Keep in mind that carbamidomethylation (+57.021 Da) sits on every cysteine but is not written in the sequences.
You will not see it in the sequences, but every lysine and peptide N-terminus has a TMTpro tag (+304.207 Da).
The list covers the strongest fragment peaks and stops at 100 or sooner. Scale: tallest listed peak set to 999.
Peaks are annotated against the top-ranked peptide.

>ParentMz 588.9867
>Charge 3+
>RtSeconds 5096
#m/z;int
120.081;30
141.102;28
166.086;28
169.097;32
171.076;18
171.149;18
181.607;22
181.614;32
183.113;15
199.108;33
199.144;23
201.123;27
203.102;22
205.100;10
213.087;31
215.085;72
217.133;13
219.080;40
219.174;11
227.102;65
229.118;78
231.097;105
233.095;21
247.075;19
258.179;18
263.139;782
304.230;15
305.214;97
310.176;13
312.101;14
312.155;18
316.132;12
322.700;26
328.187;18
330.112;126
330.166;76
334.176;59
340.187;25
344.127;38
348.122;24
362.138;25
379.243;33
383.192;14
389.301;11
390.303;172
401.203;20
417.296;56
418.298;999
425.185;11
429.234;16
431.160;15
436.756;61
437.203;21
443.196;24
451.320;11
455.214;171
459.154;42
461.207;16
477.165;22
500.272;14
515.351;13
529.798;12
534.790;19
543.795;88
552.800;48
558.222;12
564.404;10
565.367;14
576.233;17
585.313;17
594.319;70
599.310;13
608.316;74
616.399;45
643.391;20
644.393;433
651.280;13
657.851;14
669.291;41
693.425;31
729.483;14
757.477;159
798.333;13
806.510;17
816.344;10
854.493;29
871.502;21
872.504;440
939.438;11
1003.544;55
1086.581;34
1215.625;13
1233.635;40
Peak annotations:
ion	m/z
y(1) +F	166.086
y(2) +P	263.139
y(3) +A	334.176
b(1) +I	418.298
b(2) +P	515.351
b(3) +E	644.393
b(4) +L	757.477
b(5) +D	872.504
b(6) +M	1003.544
b(8) +TE	1233.635
b(5)-H2O	854.493
b(7)-H2O	1086.581
b(8)-H2O	1215.625
a(1)	390.303
a(3)	616.399
a(4)	729.483
internal AP-CO	141.102
internal AP	169.097
internal VV-CO	171.149
internal PE-CO	199.108
internal VV	199.144
internal LD-CO	201.123
internal TE-CO	203.102
internal MT-CO	205.100
internal TE-H2O	213.087
internal MT-H2O	215.085
internal DM-CO	219.080
internal PE	227.102
internal LD	229.118
internal TE	231.097
internal MT	233.095
internal DM	247.075
internal EVV-H2O	310.176
internal TEV-H2O	312.155
internal EVV	328.187
internal DMT-H2O	330.112
internal TEV	330.166
internal PEL	340.187
internal MTE-H2O	344.127
internal DMT	348.122
internal MTE	362.138
internal TEVV	429.234
internal PELD	455.214
internal LDMT	461.207
internal DMTE	477.165
immonium F	120.081
tag ion	305.214
Peptide: IPELDMTEVVAPF [99%]
PTMs: only the fixed ones
Elemental formula: C75[13C]7H130N14[15N]2O24S
Monoisotopic mass: 1763.9340 Da
Precursor error: +2.4 ppm
Cleavages seen: 10 of 12
Protein: Prosaposin (PSAP, P07602)
Residues: 159-171
Taxon: Homo sapiens
Peptide ends: one end was not made by the enzyme

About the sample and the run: Derived from Homo sapiens. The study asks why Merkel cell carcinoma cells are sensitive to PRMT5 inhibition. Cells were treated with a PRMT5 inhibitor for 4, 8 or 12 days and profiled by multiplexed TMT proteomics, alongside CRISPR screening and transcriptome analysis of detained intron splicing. Recorded for this sample: material: Merkel cell carcinoma cells. The protein sample was treated with trypsin for digestion. Acquisition: HCD on Orbitrap Eclipse.